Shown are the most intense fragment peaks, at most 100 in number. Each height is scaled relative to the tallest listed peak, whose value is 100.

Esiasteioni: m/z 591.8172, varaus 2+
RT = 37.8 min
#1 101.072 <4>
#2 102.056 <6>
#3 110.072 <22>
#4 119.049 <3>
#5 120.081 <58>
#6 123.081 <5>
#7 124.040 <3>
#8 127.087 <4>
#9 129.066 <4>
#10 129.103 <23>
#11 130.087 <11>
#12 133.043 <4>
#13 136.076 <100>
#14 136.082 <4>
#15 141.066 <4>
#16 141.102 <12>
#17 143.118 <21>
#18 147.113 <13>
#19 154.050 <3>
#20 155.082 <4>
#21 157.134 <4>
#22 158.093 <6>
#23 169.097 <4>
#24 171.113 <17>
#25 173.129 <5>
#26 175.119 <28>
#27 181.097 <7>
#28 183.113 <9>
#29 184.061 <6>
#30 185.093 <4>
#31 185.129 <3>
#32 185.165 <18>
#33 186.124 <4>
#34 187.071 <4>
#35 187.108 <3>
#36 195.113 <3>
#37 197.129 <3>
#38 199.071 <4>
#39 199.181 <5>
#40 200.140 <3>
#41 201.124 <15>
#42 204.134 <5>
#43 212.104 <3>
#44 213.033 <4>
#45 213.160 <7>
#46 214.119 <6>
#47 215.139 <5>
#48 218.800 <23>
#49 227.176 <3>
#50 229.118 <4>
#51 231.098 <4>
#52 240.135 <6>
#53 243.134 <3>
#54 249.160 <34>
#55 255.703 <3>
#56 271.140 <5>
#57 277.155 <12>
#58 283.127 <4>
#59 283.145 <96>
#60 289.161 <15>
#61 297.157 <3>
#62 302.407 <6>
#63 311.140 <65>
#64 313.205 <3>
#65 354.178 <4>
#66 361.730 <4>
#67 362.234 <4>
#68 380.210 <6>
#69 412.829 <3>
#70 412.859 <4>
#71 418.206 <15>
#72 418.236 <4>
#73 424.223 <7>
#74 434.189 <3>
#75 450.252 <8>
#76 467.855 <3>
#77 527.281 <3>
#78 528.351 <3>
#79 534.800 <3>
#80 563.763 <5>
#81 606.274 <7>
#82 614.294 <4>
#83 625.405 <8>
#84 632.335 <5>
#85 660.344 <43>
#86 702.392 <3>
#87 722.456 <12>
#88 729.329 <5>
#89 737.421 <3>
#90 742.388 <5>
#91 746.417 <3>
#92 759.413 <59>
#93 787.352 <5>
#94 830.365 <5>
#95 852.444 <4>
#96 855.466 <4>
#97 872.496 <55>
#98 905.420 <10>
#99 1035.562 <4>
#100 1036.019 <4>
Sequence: FYIVK(gg)ENR
Probability: 99%
Modified residues: a diglycine remnant of ubiquitin on K5 | Molecular formula: C54H83N15O15 | Bond coverage: 7 of 7 | Species: Homo sapiens | Precursor neutral mass: 1181.620 Da | Order taken from the database: none
Peaks accounted for: 136.076: imm Y; 283.145: a2; 311.140: b2; 759.413: y5; 120.081: imm F; 872.496: y6; 660.344: y4; 249.160: int. YI-CO; 175.119: y1; 185.165: int. IV-CO; 289.161: y2; 418.206: y3; 277.155: int. YI; 213.160: int. IV; 424.223: b3; 158.093: y1-NH3; 102.056: imm E; 380.210: y5++; 742.388: y5-NH3; 855.466: y6-NH3; 1035.562: y7

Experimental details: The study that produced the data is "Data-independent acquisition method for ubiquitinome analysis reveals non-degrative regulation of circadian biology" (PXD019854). Origin (species): Homo sapiens. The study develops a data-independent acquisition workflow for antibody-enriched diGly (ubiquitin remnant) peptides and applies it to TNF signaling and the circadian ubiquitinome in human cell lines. Sample details: strain: U2OS; material: cells; treatment: MG132 (proteasome inhibitor); dose: 10 µM; time: 4 h; medium: DMEM with 10% fetal bovine serum; extract: diGly (K-ε-GG) antibody enrichment; fraction: pool P1. Cleavage enzyme: trypsin. Setup: Q Exactive, HCD.